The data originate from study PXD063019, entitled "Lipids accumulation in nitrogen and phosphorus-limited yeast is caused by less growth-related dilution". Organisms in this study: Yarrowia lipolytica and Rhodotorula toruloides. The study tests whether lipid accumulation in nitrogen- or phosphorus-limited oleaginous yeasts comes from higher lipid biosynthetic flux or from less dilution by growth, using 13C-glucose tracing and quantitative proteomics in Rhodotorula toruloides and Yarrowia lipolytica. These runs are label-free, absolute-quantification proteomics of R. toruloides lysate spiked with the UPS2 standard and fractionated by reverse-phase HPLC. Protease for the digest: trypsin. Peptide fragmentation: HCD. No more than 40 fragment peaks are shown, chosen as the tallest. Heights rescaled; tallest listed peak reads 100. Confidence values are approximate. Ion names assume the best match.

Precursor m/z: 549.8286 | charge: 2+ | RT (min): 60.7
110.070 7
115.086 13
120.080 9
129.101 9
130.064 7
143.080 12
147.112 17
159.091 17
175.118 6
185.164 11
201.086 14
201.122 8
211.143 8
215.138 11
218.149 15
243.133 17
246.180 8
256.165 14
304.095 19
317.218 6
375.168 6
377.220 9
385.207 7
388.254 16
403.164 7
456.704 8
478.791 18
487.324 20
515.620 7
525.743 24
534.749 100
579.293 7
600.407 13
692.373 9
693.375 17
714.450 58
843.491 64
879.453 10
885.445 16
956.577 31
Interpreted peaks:
m/z 147.112: y1 +K
m/z 218.149: y2 +A
m/z 317.218: y3 +V
m/z 388.254: y4 +A
m/z 487.324: y5 +V
m/z 600.407: y6 +L
m/z 714.450: y7 +N
m/z 843.491: y8 +E
m/z 956.577: y9 +L
m/z 478.791: y9(2+)
m/z 143.080: b2 +AA
m/z 256.165: b3 +L
m/z 385.207: b4 +E
m/z 129.101: y1-H2O
m/z 201.122: y2-NH3
m/z 115.086: a2
m/z 215.138: internal LE-CO
m/z 243.133: internal LE
Proposed peptide: AALENLVAVAK, probability 99%
PTMs: none; Chemical formula: C49H87N13O15; Error: -1.6 ppm; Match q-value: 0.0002